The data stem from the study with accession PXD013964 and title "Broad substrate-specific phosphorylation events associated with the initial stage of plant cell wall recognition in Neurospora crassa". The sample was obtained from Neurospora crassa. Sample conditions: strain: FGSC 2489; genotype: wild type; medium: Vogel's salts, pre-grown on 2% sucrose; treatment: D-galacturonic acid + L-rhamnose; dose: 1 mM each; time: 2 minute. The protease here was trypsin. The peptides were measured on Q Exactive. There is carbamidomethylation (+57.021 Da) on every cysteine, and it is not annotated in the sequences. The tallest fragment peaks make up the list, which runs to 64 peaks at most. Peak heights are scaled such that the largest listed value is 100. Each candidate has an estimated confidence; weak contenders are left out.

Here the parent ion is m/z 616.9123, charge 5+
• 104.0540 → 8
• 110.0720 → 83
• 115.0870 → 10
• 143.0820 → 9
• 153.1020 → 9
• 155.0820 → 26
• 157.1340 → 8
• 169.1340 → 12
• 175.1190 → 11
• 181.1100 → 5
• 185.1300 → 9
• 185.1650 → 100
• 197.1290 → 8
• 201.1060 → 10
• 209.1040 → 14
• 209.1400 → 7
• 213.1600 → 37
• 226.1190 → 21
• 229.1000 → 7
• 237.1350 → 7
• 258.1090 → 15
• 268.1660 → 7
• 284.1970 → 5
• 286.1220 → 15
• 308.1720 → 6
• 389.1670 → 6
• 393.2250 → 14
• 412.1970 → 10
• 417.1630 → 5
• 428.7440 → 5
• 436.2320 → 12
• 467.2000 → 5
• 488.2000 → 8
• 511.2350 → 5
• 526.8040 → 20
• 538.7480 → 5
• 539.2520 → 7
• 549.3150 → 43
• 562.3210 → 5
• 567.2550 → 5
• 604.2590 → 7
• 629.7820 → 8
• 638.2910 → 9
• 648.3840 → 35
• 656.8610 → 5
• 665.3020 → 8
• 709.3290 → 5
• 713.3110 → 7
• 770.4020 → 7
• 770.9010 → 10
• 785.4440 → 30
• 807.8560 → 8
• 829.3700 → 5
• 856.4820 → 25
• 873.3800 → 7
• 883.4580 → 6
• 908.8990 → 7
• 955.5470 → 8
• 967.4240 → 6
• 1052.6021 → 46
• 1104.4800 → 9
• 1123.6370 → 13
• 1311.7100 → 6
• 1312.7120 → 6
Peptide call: VLAADATAHANSGHPGAPMGMAPVAHVLFNR, probability 0.90
Calculated monoisotopic mass: 3079.5233 Da
Share of listed intensity explained: 84%
Bonds covered: 13 of 30
From protein: Transketolase (NCU01328, F5HDV2)
Species: Neurospora crassa
Measured neutral mass: 3079.525 Da
Residues whose order the peaks leave open: V1-L2, A4-A17, P18-M19, G20-M21, F29-N30
Annotated peaks: 104.0540: imm M, 110.0720: imm H, 115.0870: internal-AA-28, 143.0820: internal-AA, 155.0820: internal-PG, 157.1340: internal-LA-28, 169.1340: internal-PV-28, 175.1190: y1, 181.1100: internal-AH-28, 185.1300: internal-LA, 185.1650: a2, 197.1290: internal-PV, 201.1060: internal-PM-28, 209.1040: internal-AH, 209.1400: internal-HV-28, 213.1600: b2, 226.1190: internal-PGA, 229.1000: internal-PM, 237.1350: internal-HV, 258.1090: internal-AAD, 268.1660: internal-APV, 284.1970: b3, 286.1220: internal-PMG, 308.1720: internal-VAH, 393.2250: y6^2+, 417.1630: internal-PMGM, 428.7440: y7^2+, 436.2320: y3, 488.2000: internal-PMGMA, 511.2350: internal-PGAPMG, 526.8040: y9^2+, 549.3150: y4, 562.3210: y10^2+, 648.3840: y5, 709.3290: b23^3+, 770.4020: y14^2+, 770.9010: y14^2+ 13C, 785.4440: y6, 856.4820: y7, 955.5470: y8, 1052.6021: y9, 1123.6370: y10, 1311.7100: y12, 1312.7120: y12 13C